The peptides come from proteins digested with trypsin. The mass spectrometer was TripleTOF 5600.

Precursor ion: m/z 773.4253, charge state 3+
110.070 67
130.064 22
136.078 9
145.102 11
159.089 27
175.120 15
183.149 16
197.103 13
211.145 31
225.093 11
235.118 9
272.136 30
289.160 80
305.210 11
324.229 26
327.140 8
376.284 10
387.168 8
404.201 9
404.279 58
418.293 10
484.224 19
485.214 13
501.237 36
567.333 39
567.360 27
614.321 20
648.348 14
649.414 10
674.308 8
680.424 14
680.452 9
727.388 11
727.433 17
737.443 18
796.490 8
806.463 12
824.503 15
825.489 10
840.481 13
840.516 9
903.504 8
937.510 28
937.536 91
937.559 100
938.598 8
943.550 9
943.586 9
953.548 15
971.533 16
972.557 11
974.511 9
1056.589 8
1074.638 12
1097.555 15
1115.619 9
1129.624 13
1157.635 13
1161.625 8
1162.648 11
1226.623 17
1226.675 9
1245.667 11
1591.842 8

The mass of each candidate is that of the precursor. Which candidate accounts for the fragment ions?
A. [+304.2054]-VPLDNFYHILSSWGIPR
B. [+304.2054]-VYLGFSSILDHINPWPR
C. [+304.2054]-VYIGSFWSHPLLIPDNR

It's C: [+304.2054]-VYIGSFWSHPLLIPDNR. Match counts for b and y ions: 2 for A, 5 for B and 13 for C.

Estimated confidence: high, 99%
Matched peaks: H immonium at 110.070, Y immonium at 136.078, W immonium at 159.089, y1 at 175.120, HP internal at 235.118, y2-NH3 at 272.136, y2 at 289.160, tag ion at 305.210, a1 at 376.284, b1 at 404.279, y4 at 501.237, b2 at 567.333, y5 at 614.321, b3 at 680.424, b4 at 737.443, b5-H2O at 806.463, y7 at 840.481, y8 at 937.536, a6 at 943.550, b6-H2O at 953.548, b6 at 971.533, y9-H2O at 1056.589, a7 at 1129.624, b7 at 1157.635, y10 at 1161.625, b8-H2O at 1226.623, b11 at 1591.842